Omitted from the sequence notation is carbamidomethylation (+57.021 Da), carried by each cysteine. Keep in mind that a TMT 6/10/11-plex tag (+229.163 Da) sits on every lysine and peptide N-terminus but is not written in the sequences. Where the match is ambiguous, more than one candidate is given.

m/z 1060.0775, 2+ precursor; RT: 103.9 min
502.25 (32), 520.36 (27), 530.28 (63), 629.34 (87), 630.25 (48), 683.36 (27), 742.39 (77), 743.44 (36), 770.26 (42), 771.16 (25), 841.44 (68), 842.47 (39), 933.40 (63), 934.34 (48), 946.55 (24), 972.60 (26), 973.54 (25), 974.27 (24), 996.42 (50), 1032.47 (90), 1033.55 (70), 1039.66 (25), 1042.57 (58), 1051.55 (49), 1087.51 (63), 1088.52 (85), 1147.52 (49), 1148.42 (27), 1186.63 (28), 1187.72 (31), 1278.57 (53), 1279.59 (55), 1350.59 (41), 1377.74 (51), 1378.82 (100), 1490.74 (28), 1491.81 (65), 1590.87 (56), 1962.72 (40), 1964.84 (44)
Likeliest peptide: GSGVVIVMDVYSYSGK
Probability: 99%
Next best: none close
Precursor mass error: -1.5 ppm; Intensity explained: 60%; Bond coverage: 10 of 15; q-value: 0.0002; Stretches of unproven order: G1-V4, S14-K16
Interpreted peaks:
  502.25 a4 or y3-H2O
  520.36 y3
  530.28 b4
  629.34 b5
  683.36 y4
  742.39 b6
  743.44 b6 isotope
  770.26 y5
  771.16 y5 isotope
  841.44 b7
  842.47 b7 isotope
  933.40 y6
  934.34 y6 isotope
  972.60 b8
  1032.47 y7
  1033.55 y7 isotope
  1051.55 p-H2O++
  1087.51 b9
  1147.52 y8
  1148.42 y8 isotope
  1186.63 b10
  1278.57 y9
  1377.74 y10
  1490.74 y11

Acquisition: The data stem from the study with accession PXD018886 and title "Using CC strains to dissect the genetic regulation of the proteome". Derived from Mus musculus. Conditions of this sample: material: liver; strain: Collaborative Cross inbred strains (mixed); mixed: 10 Collaborative Cross mice of both sexes plus pooled reference channel. Proteolytic enzyme: trypsin. Mass spectrometer: Orbitrap Fusion Lumos. Fragmentation method: CID. Fragment tolerance: 0.5 m/z.